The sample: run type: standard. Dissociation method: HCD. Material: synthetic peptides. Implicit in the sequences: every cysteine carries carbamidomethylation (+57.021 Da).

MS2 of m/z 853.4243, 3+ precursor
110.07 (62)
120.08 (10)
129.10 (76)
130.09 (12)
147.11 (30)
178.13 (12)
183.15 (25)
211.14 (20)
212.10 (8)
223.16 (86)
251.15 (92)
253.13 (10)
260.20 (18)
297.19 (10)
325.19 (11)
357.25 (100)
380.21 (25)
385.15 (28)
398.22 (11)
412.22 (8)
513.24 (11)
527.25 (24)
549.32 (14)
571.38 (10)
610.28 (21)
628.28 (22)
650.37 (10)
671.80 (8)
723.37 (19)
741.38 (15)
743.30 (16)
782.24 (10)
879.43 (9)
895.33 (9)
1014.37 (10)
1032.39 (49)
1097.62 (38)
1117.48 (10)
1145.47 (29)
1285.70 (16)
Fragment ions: 147.11 is y1 +K; 260.20 is y2 +L; 357.25 is y3 +P; 571.38 is y5 +TI; 1097.62 is y11; 549.32 is y11²⁺; 1285.70 is y13 +ST; 251.15 is b2 +HL; 398.22 is b3 +F; 513.24 is b4 +D; 743.30 is b6 +DD; 1032.39 is b9 +SSD; 1145.47 is b10 +L; 129.10 is y1-H2O; 130.09 is y1-NH3; 380.21 is b3-H2O; 1014.37 is b9-H2O; 671.80 is b12-H2O²⁺; 223.16 is a2; 1117.48 is a10; 183.15 is internal IP-CO; 211.14 is internal IP; 212.10 is internal PGG; 325.19 is internal PGGL; 412.22 is internal PGGLS; 527.25 is internal PGGLSD; 110.07 is immonium H; 120.08 is immonium F
Putative peptide: HLFDDDSSDLKSTPGGLSDTIPLK
How sure: 0.99
Mods: none
Chemical formula: C111H176N28O41
Mass error: -1.4 ppm
Matched intensity: 83%
Backbone bonds with an ion: 12 of 23
Order not fixed by the main ion series: H1-L2, S7-D9, S12-T13, P14-D19, T20-I21